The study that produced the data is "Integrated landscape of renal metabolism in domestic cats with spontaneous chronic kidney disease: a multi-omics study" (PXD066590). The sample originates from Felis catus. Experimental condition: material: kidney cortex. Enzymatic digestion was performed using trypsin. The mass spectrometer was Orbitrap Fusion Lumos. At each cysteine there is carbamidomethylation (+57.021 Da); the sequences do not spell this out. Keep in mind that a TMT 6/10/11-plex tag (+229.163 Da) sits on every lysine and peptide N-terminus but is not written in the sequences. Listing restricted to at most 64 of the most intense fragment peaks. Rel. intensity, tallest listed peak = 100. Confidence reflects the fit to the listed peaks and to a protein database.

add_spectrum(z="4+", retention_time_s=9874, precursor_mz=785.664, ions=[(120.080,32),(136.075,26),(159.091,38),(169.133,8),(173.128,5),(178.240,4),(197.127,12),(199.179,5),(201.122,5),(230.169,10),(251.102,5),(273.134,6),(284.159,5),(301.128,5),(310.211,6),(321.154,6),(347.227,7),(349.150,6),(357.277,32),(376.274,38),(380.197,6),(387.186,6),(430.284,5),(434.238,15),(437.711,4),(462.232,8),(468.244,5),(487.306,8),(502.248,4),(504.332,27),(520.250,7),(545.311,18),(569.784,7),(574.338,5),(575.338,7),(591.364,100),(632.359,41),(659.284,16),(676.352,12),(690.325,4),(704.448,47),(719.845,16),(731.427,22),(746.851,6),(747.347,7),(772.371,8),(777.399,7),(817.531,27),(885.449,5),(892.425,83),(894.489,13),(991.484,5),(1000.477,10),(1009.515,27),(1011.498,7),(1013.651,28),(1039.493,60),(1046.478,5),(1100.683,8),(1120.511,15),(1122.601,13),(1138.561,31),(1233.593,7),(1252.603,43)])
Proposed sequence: TVDMTDFVNWATSLNDSPVLISQK
Estimated confidence: firm
Modified residues: only the fixed ones
Formula: C134[13C]8H225N31[15N]2O44S
Calculated monoisotopic mass: 3138.6313 Da
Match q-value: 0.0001
Observed mass: 3138.627 Da
Peak assignments: 120.080 = imm. F; 159.091 = imm. W; 169.133 = internal PV-CO; 173.128 = internal SL-CO; 197.127 = internal PV; 201.122 = internal SL; 230.169 = intact tag; 273.134 = internal NW-CO; 284.159 = internal SPV; 301.128 = internal NW; 310.211 = internal PVL; 376.274 = y1; 430.284 = b2; 487.306 = y2-NH3; 504.332 = y2; 545.311 = b3; 574.338 = y3-NH3; 591.364 = y3; 676.352 = b4; 704.448 = y4; 777.399 = b5; 817.531 = y5; 892.425 = b6; 1011.498 = a7; 1013.651 = y7; 1039.493 = b7; 1100.683 = y8; 1138.561 = b8; 1252.603 = b9